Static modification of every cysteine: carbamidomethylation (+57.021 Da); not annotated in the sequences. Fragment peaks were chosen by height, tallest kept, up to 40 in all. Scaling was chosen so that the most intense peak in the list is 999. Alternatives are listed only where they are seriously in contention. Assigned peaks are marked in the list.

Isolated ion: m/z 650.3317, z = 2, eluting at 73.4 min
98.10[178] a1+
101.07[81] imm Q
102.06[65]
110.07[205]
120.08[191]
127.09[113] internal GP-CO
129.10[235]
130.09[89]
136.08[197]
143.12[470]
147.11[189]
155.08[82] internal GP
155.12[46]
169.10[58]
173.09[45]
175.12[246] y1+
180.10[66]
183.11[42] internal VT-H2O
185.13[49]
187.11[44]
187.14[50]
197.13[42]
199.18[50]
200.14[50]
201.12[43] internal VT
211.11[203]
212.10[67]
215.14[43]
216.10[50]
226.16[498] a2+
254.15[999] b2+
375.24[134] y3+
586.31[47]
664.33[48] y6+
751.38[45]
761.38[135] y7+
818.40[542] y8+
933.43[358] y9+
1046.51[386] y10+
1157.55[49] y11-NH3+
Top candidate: [+26.0157]-VQIDGPSSDVTR
Confidence: 85%
Runners-up: something else [15%]
Explained intensity: 60% | From protein: Large ribosomal subunit protein eL14 (rpl-14, Q9XVE9) | Taxon: Caenorhabditis elegans | Order taken from the database: V1-Q2, S7-D9, V10-T11

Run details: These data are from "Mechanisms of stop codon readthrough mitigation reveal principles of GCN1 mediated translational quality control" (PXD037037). The study covers Caenorhabditis elegans and Homo sapiens. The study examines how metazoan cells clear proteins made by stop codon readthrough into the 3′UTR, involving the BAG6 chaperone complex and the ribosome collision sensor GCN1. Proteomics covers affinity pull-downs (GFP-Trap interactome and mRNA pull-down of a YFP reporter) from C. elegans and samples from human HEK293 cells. The protease here was trypsin. Spectra were acquired by HCD fragmentation; the instrument was Q Exactive HF.